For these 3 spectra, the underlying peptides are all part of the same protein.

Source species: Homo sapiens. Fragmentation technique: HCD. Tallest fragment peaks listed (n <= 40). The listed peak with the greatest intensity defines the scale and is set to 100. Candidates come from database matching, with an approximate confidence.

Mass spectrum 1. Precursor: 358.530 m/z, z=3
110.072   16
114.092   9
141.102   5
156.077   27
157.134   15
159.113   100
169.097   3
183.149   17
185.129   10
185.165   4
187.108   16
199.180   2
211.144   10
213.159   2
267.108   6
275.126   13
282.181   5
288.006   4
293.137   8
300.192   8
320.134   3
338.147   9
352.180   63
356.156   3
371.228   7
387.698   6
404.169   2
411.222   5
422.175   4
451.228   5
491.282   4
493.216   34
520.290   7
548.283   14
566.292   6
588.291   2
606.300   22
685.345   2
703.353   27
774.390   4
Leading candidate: SVIAPLAEHH (99%)
Fragment matches:
ion	m/z
H immonium	110.07
y(1)	156.08
internal IA-CO	157.13
a(2)	159.11
b(2)-H2O	169.10
internal PL-CO	183.15
internal IA	185.13
internal VI-CO	185.17
b(2)	187.11
internal PL	211.14
internal VI	213.16
internal EH	267.11
y(2)-H2O	275.13
b(3)-H2O	282.18
y(2)	293.14
b(3)	300.19
internal AEH-H2O	320.13
internal AEH	338.15
y(6)(2+)	352.18
b(4)	371.23
y(7)(2+)	387.70
y(3)-H2O	404.17
internal PLAE	411.22
y(3)	422.18
internal LAEH	451.23
y(4)	493.22
internal PLAEH	548.28
y(5)-H2O	588.29
y(5)	606.30
y(6)-H2O	685.35
y(6)	703.35
y(7)	774.39

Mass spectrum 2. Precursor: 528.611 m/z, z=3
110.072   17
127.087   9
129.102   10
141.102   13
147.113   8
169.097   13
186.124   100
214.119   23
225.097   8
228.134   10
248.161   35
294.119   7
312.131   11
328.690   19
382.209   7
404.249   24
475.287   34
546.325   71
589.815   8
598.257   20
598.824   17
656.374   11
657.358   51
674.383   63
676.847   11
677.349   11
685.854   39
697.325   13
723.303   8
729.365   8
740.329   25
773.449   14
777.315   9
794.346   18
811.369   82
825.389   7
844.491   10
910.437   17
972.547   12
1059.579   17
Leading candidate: NVSSHSGAAVQAAGVTK (99%)
Fragment matches:
ion	m/z
H immonium	110.07
y(1)-H2O	129.10
y(1)	147.11
a(2)	186.12
b(2)	214.12
internal SH	225.10
internal VQ	228.13
y(2)	248.16
internal SSH-H2O	294.12
internal SSH	312.13
y(7)-H2O(2+)	328.69
y(4)	404.25
y(5)	475.29
y(6)	546.33
y(13)-H2O(2+)	589.82
y(13)(2+)	598.82
y(7)-H2O	656.37
y(7)-NH3	657.36
y(7)	674.38
y(15)-H2O(2+)	676.85
y(15)-H2O(2+) 13C	677.35
y(15)(2+)	685.85
b(8)-NH3	723.30
b(8)	740.33
y(8)	773.45
b(9)-NH3	794.35
b(9)	811.37
y(9)	844.49
b(10)	910.44
y(11)	972.55
y(12)	1059.58

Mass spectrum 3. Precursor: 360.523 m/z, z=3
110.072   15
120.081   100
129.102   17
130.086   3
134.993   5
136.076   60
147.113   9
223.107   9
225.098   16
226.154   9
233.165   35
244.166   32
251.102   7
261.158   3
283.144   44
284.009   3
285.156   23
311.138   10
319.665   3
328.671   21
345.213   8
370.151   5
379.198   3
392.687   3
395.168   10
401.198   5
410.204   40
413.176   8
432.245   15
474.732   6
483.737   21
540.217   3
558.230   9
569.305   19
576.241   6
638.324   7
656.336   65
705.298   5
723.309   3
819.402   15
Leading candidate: LFYSHSTPK (99%)
Fragment matches:
ion	m/z
H immonium	110.07
F immonium	120.08
y(1)-H2O	129.10
y(1)-NH3	130.09
Y immonium	136.08
y(1)	147.11
internal YS-CO	223.11
internal SH	225.10
y(2)-H2O	226.15
a(2)	233.17
y(2)	244.17
internal YS	251.10
b(2)	261.16
internal FY-CO	283.14
y(5)(2+)	285.16
internal FY	311.14
y(6)-H2O(2+)	319.67
y(6)(2+)	328.67
y(3)	345.21
y(7)-H2O(2+)	401.20
y(7)(2+)	410.20
internal SHST	413.18
y(4)	432.25
y(8)-H2O(2+)	474.73
y(8)(2+)	483.74
y(5)	569.31
y(6)-H2O	638.32
y(6)	656.34
y(7)	819.40

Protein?
Cytosolic arginine sensor for mTORC1 subunit 1 (CASTOR1, Q8WTX7).

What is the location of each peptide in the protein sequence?
NVSSHSGAAVQAAGVTK (80-96), SVIAPLAEHH (100-109), LFYSHSTPK (205-213).

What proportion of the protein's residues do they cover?
The protein has 329 residues and they cover 36 of them (11%).